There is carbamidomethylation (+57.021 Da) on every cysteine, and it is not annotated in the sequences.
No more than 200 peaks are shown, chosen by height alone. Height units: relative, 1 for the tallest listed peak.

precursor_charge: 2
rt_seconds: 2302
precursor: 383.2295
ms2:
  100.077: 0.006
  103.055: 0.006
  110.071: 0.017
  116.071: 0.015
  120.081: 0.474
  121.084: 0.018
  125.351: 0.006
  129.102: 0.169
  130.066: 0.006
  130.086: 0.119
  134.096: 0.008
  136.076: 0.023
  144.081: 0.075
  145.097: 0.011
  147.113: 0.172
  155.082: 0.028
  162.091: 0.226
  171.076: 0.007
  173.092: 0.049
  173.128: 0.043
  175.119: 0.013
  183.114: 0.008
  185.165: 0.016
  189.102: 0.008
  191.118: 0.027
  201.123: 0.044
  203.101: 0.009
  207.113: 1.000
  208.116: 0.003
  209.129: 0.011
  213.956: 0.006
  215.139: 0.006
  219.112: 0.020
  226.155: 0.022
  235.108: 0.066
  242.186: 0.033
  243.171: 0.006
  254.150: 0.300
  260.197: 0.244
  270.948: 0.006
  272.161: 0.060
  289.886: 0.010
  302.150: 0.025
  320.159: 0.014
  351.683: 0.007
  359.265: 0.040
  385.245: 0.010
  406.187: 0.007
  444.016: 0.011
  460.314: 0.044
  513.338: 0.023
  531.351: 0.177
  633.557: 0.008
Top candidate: SFATVLK - 0.99
Modifications: none | Molecular formula: C36H60N8O10 | Theoretical neutral mass: 764.4432 Da | Precursor mass error: +1.6 ppm | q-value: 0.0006 | Observed mass: 764.444 Da | Stretches of unproven order: S1-F2
Fragment ions: 120.081 -> imm(F), 121.084 -> imm(F) isotope, 129.102 -> y1-H2O, 130.086 -> y1-NH3, 145.097 -> int(AT-CO), 147.113 -> y1, 155.082 -> int(AT-H2O), 173.092 -> int(AT), 173.128 -> int(TV-CO), 183.114 -> int(TV-H2O), 191.118 -> int(FA-CO), 201.123 -> int(TV), 207.113 -> a2, 208.116 -> a2 isotope, 219.112 -> int(FA), 235.108 -> b2, 242.186 -> y2-H2O, 243.171 -> y2-NH3, 254.150 -> int(ATV-H2O), 260.197 -> y2, 272.161 -> int(ATV), 302.150 -> int(FAT-H2O), 320.159 -> int(FAT), 359.265 -> y3, 385.245 -> int(ATVL), 460.314 -> y4, 513.338 -> y5-H2O, 531.351 -> y5

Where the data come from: Cleaved with trypsin. The instrument used was Q Exactive.